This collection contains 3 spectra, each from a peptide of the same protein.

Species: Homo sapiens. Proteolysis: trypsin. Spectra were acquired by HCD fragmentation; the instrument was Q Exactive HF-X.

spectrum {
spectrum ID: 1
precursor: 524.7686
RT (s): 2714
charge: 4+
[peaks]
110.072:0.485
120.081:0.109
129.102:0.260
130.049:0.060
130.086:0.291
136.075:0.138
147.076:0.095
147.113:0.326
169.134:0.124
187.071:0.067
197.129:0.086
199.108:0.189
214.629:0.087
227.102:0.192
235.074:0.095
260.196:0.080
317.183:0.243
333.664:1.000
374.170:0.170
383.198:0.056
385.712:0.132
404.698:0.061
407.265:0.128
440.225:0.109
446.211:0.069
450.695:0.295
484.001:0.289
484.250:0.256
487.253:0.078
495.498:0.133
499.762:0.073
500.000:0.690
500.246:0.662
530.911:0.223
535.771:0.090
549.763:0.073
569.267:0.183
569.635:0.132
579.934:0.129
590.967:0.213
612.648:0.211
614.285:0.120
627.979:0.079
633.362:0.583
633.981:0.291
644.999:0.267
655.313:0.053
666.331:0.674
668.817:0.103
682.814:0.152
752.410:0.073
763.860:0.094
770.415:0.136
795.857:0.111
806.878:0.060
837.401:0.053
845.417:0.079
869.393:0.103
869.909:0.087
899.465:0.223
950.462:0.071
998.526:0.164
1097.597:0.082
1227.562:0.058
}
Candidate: VPEARPN[Deamidated]SM[Oxidation]VVEHPEFLK (fairly confident)
Explained peaks: immonium H = 110.07; immonium F = 120.08; y1-H2O = 129.10; y1-NH3 = 130.09; y1 = 147.11; a2 = 169.13; b2 = 197.13; internal-PE-CO = 199.11; internal-PE = 227.10; internal-SM[Oxidation] = 235.07; y2 = 260.20; y5²⁺ = 317.18; internal-PEF = 374.17; b7²⁺ = 383.20; y6²⁺ = 385.71; y3 = 407.27; internal-ARPN[Deamidated] = 440.23; internal-PEFL = 487.25; y8²⁺ = 499.76; y17⁴⁺ = 500.00; y17⁴⁺ iso1 = 500.25; b10²⁺ = 549.76; y15³⁺ = 590.97; y5 = 633.36; y16³⁺ = 633.98; b12-NH3²⁺ = 655.31; y11²⁺ = 666.33; y6-H2O = 752.41; y13-NH3²⁺ = 763.86; y6 = 770.42; y7 = 899.47; y16²⁺ = 950.46; y8 = 998.53; y9 = 1097.60

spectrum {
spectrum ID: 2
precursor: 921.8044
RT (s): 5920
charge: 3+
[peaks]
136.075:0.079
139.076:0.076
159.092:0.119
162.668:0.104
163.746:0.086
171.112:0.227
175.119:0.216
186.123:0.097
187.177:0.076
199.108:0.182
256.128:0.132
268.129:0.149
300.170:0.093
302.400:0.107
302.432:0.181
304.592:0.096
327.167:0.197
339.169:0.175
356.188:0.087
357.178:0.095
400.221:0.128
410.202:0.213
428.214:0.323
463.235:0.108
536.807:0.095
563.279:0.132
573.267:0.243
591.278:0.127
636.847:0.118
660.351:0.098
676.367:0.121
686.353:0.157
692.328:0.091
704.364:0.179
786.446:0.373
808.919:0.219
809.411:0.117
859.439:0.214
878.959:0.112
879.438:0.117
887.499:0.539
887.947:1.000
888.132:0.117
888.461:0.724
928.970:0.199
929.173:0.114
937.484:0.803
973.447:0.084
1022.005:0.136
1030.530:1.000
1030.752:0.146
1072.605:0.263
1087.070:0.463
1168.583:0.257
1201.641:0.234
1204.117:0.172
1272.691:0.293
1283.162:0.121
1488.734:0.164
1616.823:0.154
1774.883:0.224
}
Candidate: TPSAAYLWVGTGASEAEK[Carbamidomethyl]TGAQELLR (fairly confident)
Explained peaks: immonium Y = 136.08; immonium W = 159.09; a2 = 171.11; y1 = 175.12; b2 = 199.11; internal-PSA = 256.13; b3-H2O = 268.13; internal-LW = 300.17; internal-PSAA = 327.17; b4-H2O = 339.17; b4 = 357.18; a5 = 400.22; b5-H2O = 410.20; b5 = 428.21; internal-YLW = 463.24; y9²⁺ = 536.81; a6 = 563.28; b6-H2O = 573.27; b6 = 591.28; y11²⁺ = 636.85; a7 = 676.37; b7-H2O = 686.35; b7 = 704.36; y7 = 786.45; y15²⁺ = 808.92; y16²⁺ = 859.44; y17-H2O²⁺ = 878.96; y17-NH3²⁺ = 879.44; y8 = 887.50; y17²⁺ = 887.95; y18-NH3²⁺ = 928.97; y18²⁺ = 937.48; y19-NH3²⁺ = 1022.01; y19²⁺ = 1030.53; y9 = 1072.61; y20²⁺ = 1087.07; y21²⁺ = 1168.58; y10 = 1201.64; y22²⁺ = 1204.12; y11 = 1272.69; y24²⁺ = 1283.16; y15 = 1616.82; y17 = 1774.88

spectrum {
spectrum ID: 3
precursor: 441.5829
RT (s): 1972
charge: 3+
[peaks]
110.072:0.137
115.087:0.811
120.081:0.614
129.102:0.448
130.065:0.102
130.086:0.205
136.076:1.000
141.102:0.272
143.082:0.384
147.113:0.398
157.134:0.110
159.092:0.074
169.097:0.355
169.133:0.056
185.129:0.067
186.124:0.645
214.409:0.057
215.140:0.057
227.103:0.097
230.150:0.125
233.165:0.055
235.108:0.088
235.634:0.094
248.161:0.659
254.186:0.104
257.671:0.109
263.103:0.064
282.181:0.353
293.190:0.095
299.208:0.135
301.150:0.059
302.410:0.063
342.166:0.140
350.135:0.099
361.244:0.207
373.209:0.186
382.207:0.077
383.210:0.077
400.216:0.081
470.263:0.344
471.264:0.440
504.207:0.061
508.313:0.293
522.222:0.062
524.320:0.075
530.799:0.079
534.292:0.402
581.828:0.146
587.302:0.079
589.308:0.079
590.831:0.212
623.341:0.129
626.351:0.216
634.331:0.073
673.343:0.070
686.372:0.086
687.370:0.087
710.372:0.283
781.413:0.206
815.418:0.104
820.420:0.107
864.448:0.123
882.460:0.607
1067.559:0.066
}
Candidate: AALK[Carbamidomethyl]TASDFITK (fairly confident)
Explained peaks: a2 = 115.09; immonium F = 120.08; y1-H2O = 129.10; y1-NH3 = 130.09; b2 = 143.08; y1 = 147.11; internal-AL-CO = 157.13; internal-AL = 185.13; internal-IT = 215.14; y2-H2O = 230.15; internal-DF-CO = 235.11; y2 = 248.16; internal-DF = 263.10; internal-LK[Carbamidomethyl] = 299.21; internal-SDF = 350.14; y3 = 361.24; y7-H2O²⁺ = 382.21; y4 = 508.31; b5-H2O = 524.32; y9²⁺ = 534.29; y10-H2O²⁺ = 581.83; y10²⁺ = 590.83; y5 = 623.34; y11²⁺ = 626.35; y6 = 710.37; y7 = 781.41; b8 = 815.42; y8-H2O = 864.45; y8 = 882.46

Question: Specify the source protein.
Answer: Gelsolin (GSN, P06396).

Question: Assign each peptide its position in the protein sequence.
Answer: VPEARPNSMVVEHPEFLK (44-61), AALKTASDFITK (357-368), TPSAAYLWVGTGASEAEKTGAQELLR (598-623).

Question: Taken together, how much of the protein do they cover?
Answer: 56 of its 782 residues (7%).